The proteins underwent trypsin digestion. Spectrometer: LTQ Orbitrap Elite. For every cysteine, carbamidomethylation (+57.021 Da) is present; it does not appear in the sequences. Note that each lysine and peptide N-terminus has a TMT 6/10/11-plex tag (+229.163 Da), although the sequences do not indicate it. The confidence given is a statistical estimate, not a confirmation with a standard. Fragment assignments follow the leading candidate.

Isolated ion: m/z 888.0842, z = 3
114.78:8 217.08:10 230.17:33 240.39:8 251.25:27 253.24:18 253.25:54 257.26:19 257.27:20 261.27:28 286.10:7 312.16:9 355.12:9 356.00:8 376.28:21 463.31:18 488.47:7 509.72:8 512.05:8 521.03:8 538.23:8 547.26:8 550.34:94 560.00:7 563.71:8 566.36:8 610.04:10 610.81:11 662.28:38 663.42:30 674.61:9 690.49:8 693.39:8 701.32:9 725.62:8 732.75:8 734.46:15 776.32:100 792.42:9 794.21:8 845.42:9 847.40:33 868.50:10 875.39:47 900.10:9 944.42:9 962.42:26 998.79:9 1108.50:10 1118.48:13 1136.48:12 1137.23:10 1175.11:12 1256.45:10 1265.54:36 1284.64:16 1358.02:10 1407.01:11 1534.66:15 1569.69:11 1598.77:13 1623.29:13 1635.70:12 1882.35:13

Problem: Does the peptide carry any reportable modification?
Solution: None to report.

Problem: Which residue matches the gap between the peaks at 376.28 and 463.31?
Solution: Taking the difference yields 87.03, in agreement with serine (S), residue mass 87.03.

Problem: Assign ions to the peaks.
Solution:
SE internal	217.08
tag ion	230.17
y1	376.28
y2	463.31
b3	547.26
y3	550.34
b4	662.28
y4	663.42
y5	734.46
b5	776.32
a6	847.40
b6	875.39
b7-H2O	944.42
b7	962.42
a9	1108.50
b9-H2O	1118.48
b9	1136.48
b10	1265.54
y10	1284.64
b13-H2O	1534.66

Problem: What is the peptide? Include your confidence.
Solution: SDDDNVSSSEISSSCEAISSK (99%)

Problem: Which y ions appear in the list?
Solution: y1, y2, y3, y4, y5 and y10.

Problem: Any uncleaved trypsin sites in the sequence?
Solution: There are none.